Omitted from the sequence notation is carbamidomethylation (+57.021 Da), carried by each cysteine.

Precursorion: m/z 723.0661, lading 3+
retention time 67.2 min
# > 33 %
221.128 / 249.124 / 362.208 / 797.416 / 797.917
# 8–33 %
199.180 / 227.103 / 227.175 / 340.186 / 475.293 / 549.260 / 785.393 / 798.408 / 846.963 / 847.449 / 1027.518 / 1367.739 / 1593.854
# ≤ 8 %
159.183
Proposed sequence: TFLIVPELVQELHVWTDK
Confidence in the match: 0.90
Modifications: none; Calculated mass: 2166.1725 Da; Precursor mass error: +1.8 ppm; Backbone bonds with an ion: 8 of 17; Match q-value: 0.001
Identified fragments:
m/z 199.180: internal-LI-CO
m/z 221.128: a2
m/z 227.103: internal-PE
m/z 227.175: internal-LI
m/z 249.124: b2
m/z 340.186: internal-PEL
m/z 362.208: b3
m/z 475.293: b4
m/z 549.260: y4
m/z 785.393: y6
m/z 797.416: y13++
m/z 797.917: y13++ 13C
m/z 846.963: y14++
m/z 1027.518: y8
m/z 1367.739: y11
m/z 1593.854: y13

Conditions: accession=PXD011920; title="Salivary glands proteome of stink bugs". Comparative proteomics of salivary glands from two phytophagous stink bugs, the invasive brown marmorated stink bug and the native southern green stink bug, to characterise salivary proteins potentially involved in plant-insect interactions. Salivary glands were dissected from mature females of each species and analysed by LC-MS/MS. The sample: material: salivary glands (mature females); extract: soluble protein, trypsin digest. Enzyme used for proteolysis: trypsin. Data were collected on Q Exactive Plus.